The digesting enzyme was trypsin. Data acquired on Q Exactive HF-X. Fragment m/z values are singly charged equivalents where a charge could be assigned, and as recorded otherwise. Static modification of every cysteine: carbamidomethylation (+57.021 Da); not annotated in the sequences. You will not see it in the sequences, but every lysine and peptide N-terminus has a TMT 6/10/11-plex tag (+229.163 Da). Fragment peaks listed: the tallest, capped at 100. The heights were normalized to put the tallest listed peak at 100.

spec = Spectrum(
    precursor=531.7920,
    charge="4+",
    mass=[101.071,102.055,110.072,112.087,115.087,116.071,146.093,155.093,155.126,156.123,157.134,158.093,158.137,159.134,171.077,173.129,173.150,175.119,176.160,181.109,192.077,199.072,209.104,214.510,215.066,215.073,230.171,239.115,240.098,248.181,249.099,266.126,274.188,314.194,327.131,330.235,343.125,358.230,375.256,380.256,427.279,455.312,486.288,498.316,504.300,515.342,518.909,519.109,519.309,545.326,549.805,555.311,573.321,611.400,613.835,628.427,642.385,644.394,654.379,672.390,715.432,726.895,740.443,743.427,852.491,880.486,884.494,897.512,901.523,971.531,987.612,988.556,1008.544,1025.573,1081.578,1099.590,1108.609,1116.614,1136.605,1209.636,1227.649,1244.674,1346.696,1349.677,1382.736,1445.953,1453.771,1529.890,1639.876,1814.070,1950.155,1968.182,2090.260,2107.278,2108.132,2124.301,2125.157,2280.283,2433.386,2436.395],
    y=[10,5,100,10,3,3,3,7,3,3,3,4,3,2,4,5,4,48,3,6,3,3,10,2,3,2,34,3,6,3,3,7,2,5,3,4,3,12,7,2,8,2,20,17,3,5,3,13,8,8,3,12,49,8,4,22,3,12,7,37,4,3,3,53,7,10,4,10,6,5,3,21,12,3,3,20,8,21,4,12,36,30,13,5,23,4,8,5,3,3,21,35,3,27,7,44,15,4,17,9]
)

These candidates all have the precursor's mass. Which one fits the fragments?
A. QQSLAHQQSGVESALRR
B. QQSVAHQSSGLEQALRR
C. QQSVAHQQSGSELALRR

QQSVAHQQSGSELALRR, candidate C.

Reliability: 99%
Peak annotations: 110.07 -> imm H; 743.43 -> b5; 573.32 -> b3; 175.12 -> y1; 672.39 -> b4; 1227.65 -> y11-NH3; 230.17 -> whole tag; 1244.67 -> y11; 628.43 -> y5; 1116.61 -> y10; 988.56 -> y9; 486.29 -> b2; 1099.59 -> y10-NH3; 498.32 -> y4-NH3; 358.23 -> b1; 555.31 -> b3-H2O; 1008.54 -> b7; 644.39 -> a4; 209.10 -> int AH; 880.49 -> b6; 101.07 -> imm Q; 112.09 -> imm R-NH3; 611.40 -> y5-NH3; 427.28 -> y3-NH3; 1108.61 -> a8; 545.33 -> a3; 654.38 -> b4-H2O; 852.49 -> a6; 266.13 -> int HQ; 901.52 -> y8; 181.11 -> int AH-CO; 515.34 -> y4; 971.53 -> y9-NH3; 1349.68 -> b11-H2O; 102.06 -> imm E; 314.19 -> y2-NH3; 715.43 -> a5; 158.09 -> y1-NH3; 613.84 -> y11-H2O²⁺; 1136.61 -> b8; 330.24 -> a1; 884.49 -> y8-NH3; 549.81 -> y10-H2O²⁺; 740.44 -> y6-NH3; 726.90 -> y13²⁺